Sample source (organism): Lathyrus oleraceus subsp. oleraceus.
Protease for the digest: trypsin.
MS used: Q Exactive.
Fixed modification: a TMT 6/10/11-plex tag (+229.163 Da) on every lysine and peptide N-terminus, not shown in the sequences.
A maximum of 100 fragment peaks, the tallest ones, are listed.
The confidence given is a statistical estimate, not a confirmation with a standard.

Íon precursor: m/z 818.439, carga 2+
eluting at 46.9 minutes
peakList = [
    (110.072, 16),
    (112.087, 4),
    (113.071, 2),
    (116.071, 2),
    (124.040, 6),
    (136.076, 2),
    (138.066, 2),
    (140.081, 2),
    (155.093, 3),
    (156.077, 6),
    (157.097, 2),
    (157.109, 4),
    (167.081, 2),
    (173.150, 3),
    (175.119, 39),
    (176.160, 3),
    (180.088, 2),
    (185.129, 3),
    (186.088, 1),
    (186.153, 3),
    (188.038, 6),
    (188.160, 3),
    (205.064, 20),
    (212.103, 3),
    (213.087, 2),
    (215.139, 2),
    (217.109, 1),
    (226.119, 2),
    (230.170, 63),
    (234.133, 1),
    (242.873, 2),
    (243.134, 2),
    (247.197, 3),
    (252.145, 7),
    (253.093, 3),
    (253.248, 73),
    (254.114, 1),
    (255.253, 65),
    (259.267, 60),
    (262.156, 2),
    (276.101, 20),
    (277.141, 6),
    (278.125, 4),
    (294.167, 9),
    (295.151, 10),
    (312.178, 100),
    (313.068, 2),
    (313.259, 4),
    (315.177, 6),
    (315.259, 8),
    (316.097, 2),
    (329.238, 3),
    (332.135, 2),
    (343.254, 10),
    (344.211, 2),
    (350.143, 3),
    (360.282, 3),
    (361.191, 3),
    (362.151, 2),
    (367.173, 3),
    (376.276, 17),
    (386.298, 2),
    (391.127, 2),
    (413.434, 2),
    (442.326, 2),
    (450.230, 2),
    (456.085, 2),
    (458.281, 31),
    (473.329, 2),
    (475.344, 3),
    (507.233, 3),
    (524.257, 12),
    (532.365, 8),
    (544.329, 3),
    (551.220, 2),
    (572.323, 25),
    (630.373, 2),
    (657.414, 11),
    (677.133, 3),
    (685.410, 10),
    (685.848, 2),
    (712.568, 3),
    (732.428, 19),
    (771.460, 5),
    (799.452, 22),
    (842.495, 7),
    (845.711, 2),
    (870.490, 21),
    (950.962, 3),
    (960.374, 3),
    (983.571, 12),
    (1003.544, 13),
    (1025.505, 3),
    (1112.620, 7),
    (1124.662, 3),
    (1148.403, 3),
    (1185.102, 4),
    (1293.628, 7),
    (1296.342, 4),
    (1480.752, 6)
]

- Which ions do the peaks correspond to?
  110.072 -> immonium H | 112.087 -> immonium R-NH3 | 157.109 -> y1-H2O | 175.119 -> y1 | 230.170 -> intact tag | 294.167 -> y2-H2O | 295.151 -> y2-NH3 | 312.178 -> y2 | 315.259 -> a1 | 343.254 -> b1 | 350.143 -> internal-PDH | 458.281 -> b2 | 507.233 -> y4-NH3 | 524.257 -> y4 | 544.329 -> a3 | 572.323 -> b3 | 657.414 -> a4 | 685.410 -> b4 | 771.460 -> a5 | 799.452 -> b5 | 842.495 -> a6 | 870.490 -> b6 | 983.571 -> b7 | 1112.620 -> b8 | 1293.628 -> y11

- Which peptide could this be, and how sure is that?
  LDNINALEPDHR - 99%

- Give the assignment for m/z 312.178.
  Peak m/z 312.178 -> y2: the last 2 residues (HR), charge 1+.

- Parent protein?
  Cupin type-1 domain-containing protein (KIW84_061513, A0A9D5A4J7, Pisum sativum), residues 23 to 34; number of other genes with the same peptide: 2.

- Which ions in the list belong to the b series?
  b1, b2, b3, b4, b5, b6, b7 and b8.